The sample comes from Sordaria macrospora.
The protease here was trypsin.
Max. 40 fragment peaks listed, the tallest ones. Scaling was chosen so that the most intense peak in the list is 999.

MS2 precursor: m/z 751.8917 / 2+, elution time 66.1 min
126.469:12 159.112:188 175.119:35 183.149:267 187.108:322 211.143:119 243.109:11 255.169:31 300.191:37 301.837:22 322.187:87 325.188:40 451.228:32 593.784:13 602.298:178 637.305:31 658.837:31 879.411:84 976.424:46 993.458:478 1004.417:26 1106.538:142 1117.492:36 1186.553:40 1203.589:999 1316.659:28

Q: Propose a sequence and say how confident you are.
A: SVIPINQNWEFR
Confidence: 99%
Next best: n/a

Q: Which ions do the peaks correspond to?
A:
1203.59	y9
993.46	y7
187.11	b2
183.15	int IP-CO
159.11	a2
602.30	y9++
1106.54	y8
211.14	int IP
322.19	y2
879.41	y6
976.42	y7-NH3
325.19	int PIN
1186.55	y9-NH3
300.19	b3
175.12	y1
451.23	y3
637.31	y4
658.84	y10++
593.78	y9-NH3++
243.11	int NQ

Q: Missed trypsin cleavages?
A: Zero missed sites.

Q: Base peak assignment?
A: That's y9 at m/z 1203.589, in other words the last 9 residues (PINQNWEFR), charge 1+.